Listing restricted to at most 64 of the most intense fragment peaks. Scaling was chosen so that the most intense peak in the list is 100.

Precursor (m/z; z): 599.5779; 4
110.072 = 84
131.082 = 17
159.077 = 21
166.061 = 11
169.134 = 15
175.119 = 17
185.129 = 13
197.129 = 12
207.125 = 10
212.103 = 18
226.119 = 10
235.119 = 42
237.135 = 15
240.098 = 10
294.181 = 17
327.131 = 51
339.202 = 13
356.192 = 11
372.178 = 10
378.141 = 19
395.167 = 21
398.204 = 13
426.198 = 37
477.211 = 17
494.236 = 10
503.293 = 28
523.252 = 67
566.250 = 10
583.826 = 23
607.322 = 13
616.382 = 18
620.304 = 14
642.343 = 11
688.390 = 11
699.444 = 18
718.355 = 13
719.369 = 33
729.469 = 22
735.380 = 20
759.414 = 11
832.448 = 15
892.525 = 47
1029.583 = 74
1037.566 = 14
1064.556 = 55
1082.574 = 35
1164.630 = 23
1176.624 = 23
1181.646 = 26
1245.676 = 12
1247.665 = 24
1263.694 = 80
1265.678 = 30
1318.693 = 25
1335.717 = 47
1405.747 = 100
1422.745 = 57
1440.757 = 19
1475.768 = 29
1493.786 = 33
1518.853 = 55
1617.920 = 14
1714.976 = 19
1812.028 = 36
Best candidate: ASPNDVPPVLAAPHHYLISIQR
Probability correct: 99%
Mods: none
Formula: C109H171N31O30
Precursor mass error: +0.7 ppm
Share of listed intensity explained: 44%
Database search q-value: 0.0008
Observed mass: 2394.282 Da
Order not shown by the fragments: A1-S2, P3-V6, L10-A12, S19-Q21
Marked peaks:
m/z 110.072: imm H
m/z 131.082: a2
m/z 159.077: b2
m/z 175.119: y1
m/z 294.181: internal VPP
m/z 327.131: internal PND
m/z 372.178: internal PHH
m/z 426.198: internal PNDV
m/z 503.293: y4
m/z 523.252: internal PNDVP
m/z 583.826: y9^2
m/z 616.382: y5
m/z 620.304: internal PNDVPP
m/z 729.469: y6
m/z 892.525: y7
m/z 1029.583: y8
m/z 1245.676: y10-18
m/z 1263.694: y10
m/z 1518.853: y13
m/z 1617.920: y14
m/z 1714.976: y15
m/z 1812.028: y16

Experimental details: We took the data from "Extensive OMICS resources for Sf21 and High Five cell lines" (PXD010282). Organisms in this study: Spodoptera frugiperda and Trichoplusia ni. Conditions of this sample: strain: Sf21; material: cells; extract: tryptic peptides, high pH reversed-phase prefractionated; method: MaxQuant Andromeda peak list, HCD FTMS. Protease for the digest: trypsin. Where isotope peaks gave a fragment's charge, it was converted to its singly charged m/z.